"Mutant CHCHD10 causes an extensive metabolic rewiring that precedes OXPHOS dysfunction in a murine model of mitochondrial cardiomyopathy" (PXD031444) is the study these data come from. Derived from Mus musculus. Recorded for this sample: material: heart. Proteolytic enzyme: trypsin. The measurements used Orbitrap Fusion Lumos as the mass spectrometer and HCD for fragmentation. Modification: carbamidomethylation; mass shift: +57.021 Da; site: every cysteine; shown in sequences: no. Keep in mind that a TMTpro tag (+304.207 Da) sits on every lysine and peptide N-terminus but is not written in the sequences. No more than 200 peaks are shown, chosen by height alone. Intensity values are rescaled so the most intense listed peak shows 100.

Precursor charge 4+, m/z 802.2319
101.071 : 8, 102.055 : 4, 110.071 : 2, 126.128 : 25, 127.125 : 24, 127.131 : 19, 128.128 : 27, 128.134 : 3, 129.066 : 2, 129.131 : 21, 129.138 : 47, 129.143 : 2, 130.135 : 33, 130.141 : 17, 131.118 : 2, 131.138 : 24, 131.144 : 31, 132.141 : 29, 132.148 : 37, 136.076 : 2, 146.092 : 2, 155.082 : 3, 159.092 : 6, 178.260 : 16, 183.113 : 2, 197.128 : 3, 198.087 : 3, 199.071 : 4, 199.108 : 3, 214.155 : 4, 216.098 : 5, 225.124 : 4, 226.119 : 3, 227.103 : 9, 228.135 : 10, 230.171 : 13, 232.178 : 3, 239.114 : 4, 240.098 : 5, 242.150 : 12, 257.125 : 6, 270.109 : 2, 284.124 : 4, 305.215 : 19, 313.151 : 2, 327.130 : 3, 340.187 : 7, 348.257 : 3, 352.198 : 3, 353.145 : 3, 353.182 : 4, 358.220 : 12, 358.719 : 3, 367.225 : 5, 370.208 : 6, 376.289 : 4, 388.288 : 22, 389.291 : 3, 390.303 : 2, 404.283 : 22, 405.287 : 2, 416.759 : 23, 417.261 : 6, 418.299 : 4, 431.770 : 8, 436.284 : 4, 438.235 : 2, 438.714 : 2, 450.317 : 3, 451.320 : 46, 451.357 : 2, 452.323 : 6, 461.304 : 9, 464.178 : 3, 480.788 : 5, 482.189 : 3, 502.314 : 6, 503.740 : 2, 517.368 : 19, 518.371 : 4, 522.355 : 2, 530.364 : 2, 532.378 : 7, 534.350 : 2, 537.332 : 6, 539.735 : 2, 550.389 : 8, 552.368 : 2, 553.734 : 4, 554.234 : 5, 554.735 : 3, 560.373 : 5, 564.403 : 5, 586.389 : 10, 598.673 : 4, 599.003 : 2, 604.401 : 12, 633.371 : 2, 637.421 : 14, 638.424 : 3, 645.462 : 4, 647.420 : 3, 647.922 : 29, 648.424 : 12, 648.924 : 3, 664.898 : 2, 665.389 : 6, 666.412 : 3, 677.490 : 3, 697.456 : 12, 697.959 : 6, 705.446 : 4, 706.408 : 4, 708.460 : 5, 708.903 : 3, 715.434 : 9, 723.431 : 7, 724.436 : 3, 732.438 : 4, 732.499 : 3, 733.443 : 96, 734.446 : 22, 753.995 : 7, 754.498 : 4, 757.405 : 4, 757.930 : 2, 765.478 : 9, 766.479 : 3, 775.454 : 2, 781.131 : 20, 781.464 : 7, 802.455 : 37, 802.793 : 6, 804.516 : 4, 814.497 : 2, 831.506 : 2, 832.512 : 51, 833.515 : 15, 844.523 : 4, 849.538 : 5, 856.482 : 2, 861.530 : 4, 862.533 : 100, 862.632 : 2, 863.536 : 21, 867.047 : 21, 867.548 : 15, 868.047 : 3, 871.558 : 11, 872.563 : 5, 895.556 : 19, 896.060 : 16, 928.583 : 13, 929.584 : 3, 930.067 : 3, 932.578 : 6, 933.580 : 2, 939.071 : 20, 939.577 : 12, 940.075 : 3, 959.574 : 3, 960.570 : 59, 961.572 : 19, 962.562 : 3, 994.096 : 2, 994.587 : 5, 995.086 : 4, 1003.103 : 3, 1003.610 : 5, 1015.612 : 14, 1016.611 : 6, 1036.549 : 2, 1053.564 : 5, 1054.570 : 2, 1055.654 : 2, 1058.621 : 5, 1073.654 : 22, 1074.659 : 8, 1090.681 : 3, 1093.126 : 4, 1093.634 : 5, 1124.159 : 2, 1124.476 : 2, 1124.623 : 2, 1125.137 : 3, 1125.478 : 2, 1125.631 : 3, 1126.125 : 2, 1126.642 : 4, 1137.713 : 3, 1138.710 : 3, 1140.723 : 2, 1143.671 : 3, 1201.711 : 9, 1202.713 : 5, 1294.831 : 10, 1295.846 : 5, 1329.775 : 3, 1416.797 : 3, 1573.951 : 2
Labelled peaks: 101.071: Imm-Q; 102.055: Imm-E; 126.128: tag reporter; 127.125: tag reporter; 127.131: tag reporter; 128.128: tag reporter; 128.134: tag reporter; 129.066: internal GA; 129.131: tag reporter; 129.138: tag reporter; 129.143: tag reporter; 130.135: tag reporter; 130.141: tag reporter; 131.138: tag reporter; 131.144: tag reporter; 132.141: tag reporter; 132.148: tag reporter; 155.082: internal GP; 198.087: internal QS-H2O; 199.108: internal PE-CO; 214.155: internal QL-CO; 216.098: internal QS; 226.119: internal PGA; 227.103: internal PE; 228.135: internal VQ; 242.150: internal QL; 257.125: internal QQ; 284.124: internal GPE; 305.215: intact tag; 313.151: internal PGAS; 340.187: internal PEL; 370.208: internal QLQ; 376.289: a1; 404.283: b1; 405.287: b1 13C; 431.770: y6^2; 451.320: y1; 452.323: y1 13C; 517.368: b2; 518.371: b2 13C; 530.364: internal KP; 532.378: y2-H2O; 550.389: y2; 586.389: b3-H2O; 604.401: b3; 637.421: y3; 638.424: y3 13C; 645.462: internal LVK; 647.922: y7^2; 648.424: y7^2 13C; 648.924: y7^2 13C2; 697.456: y8^2; 697.959: y8^2 13C; 705.446: a4; 708.460: y4; 715.434: b4-H2O; 733.443: b4; 734.446: b4 13C; 753.995: y9^2; 754.498: y9^2 13C; 765.478: y5; 766.479: y5 13C; 804.516: a5; 814.497: b5-H2O; 832.512: b5; 833.515: b5 13C; 844.523: y6-H2O; 862.533: y6; 863.536: y6 13C; 867.047: y11^2; 867.548: y11^2 13C; 868.047: y11^2 13C2; 871.558: internal PELVK; 872.563: internal PELVK 13C; 895.556: y12^2; 896.060: y12^2 13C; 930.067: y13-H2O^2; 932.578: a6; 933.580: a6 13C; 939.071: y13^2; 939.577: y13^2 13C; 940.075: y13^2 13C2; 960.570: b6; 961.572: b6 13C; 994.096: y14-H2O^2; 994.587: y14-NH3^2; 995.086: y14-NH3^2 13C; 1003.103: y14^2; 1003.610: y14^2 13C; 1058.621: y15-NH3^2; 1073.654: b7; 1074.659: b7 13C; 1201.711: b8; 1202.713: b8 13C; 1294.831: y7; 1295.846: y7 13C; 1329.775: b9; 1416.797: b10
Top candidate: VLSEVQLQQSGPELVKPGASVK, 0.99
Elemental formula: C125[13C]21H248N30[15N]6O42; Monoisotopic mass: 3204.8903 Da; Error: +2.5 ppm; Intensity explained: 73%; Backbone bonds with an ion: 20 of 21; Precursor neutral mass: 3204.898 Da; Order not shown by the fragments: P12-E13